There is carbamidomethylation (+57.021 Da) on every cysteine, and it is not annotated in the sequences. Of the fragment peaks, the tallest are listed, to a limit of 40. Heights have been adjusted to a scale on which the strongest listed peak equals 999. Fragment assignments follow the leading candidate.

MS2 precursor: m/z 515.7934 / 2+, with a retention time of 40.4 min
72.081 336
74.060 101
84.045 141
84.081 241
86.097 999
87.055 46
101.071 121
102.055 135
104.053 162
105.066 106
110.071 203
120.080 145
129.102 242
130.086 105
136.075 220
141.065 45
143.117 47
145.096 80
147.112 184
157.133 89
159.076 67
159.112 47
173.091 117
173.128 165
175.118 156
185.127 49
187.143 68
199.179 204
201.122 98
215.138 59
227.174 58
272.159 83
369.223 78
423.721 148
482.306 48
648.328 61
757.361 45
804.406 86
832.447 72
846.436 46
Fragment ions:
- 147.112: y1
- 804.406: y8
- 227.174: b2
- 129.102: y1-18
- 130.086: y1-17
- 199.179: a2
- 72.081: V immonium
- 84.045: E-18 immonium
- 84.081: K-17 immonium
- 86.097: L/I immonium
- 102.055: E immonium
Suggested sequence: IIAVSDGEVK
Match probability: 60%
Competing matches: something unlisted (40%)
Neutral mass: 1029.572 Da

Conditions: Biological source: Sparus aurata. Sample details: material: skin mucus; treatment: hypoxia. The proteins had been digested by trypsin. The experiment used Q Exactive as its mass spectrometer.